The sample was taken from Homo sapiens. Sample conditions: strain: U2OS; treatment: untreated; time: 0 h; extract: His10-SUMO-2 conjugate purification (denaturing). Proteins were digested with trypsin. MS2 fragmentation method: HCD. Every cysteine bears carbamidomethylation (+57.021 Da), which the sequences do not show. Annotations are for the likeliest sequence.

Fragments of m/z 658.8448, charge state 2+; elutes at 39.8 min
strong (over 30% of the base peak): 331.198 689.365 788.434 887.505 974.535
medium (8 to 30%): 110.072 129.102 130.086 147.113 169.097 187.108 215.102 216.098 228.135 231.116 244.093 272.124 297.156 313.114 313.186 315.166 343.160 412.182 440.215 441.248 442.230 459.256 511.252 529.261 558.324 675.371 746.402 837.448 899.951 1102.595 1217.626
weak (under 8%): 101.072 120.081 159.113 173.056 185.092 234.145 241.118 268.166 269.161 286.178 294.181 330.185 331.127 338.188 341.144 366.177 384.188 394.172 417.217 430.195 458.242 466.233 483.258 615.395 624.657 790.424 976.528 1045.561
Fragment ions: [(331.198, "y3"), (788.434, "y7"), (974.535, "y9"), (689.365, "y6"), (887.505, "y8"), (272.124, "b3"), (412.182, "b5-H2O"), (1102.595, "y11"), (215.102, "b2"), (187.108, "a2"), (442.230, "y4-NH3"), (315.166, "a4"), (129.102, "y1-H2O"), (558.324, "y5"), (459.256, "y4"), (441.248, "y4-H2O"), (511.252, "b6-H2O"), (147.113, "y1"), (529.261, "b6"), (244.093, "internal N(deam)GA"), (1217.626, "y12"), (343.160, "b4"), (130.086, "y1-NH3"), (231.116, "internal VM"), (313.186, "y3-H2O"), (216.098, "internal GAS"), (228.135, "internal VQ"), (286.178, "internal SVV"), (234.145, "y2"), (173.056, "internal N(deam)G"), (330.185, "internal VVM"), (101.072, "Q immonium"), (268.166, "internal SVV-H2O"), (430.195, "b5"), (458.242, "internal VMVQ"), (331.127, "internal N(deam)GAS"), (417.217, "internal SVVM"), (185.092, "internal PS")]
Ranking: {"VN(deam)GASVVMVQPSK": "fairly confident"}
Elemental formula: C56H97N15O19S
Theoretical neutral mass: 1315.6806 Da
Precursor error: -4.2 ppm
Backbone bonds with an ion: 12 of 12
From protein: Zinc finger protein 687 (ZNF687, Q8N1G0)
Residues: 465-477
Protein's organism: Homo sapiens
Observed mass: 1315.675 Da
Order not fixed by the main ion series: none